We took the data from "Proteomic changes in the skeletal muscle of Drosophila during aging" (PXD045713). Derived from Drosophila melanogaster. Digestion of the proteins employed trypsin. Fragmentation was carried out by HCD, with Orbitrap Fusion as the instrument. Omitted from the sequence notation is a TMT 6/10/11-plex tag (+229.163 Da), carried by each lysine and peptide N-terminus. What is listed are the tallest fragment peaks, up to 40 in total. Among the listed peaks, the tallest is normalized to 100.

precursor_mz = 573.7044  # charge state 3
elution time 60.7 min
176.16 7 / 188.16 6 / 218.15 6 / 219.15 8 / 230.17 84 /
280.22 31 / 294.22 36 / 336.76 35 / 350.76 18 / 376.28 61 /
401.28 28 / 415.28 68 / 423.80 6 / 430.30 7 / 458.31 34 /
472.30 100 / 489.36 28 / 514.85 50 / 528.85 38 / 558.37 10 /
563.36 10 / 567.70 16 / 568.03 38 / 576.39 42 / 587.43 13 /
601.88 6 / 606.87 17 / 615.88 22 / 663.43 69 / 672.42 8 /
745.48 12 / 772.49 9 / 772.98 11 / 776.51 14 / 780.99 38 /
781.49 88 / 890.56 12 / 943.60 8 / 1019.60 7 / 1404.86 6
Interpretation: KIENLSSLK
Estimated confidence: very strong
PTMs: only the fixed ones; Calculated mass: 1718.0911 Da; Precursor error: +0.2 ppm; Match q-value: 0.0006; Species: Drosophila melanogaster; Observed mass: 1718.091 Da
Explained peaks: {"cleaved tag": 230.17, "b1^2": 294.22, "b2^2": 350.76, "y1": 376.28, "b3^2": 415.28, "b4^2": 472.30, "y2": 489.36, "b5^2": 528.85, "b6-H2O^2": 563.36, "precursor-H2O^3": 567.70, "precursor-NH3^3": 568.03, "y3": 576.39, "b1": 587.43, "b7-H2O^2": 606.87, "b7^2": 615.88, "y4": 663.43, "b8^2": 672.42, "y5": 776.51, "y6": 890.56, "b4": 943.60, "y7": 1019.60}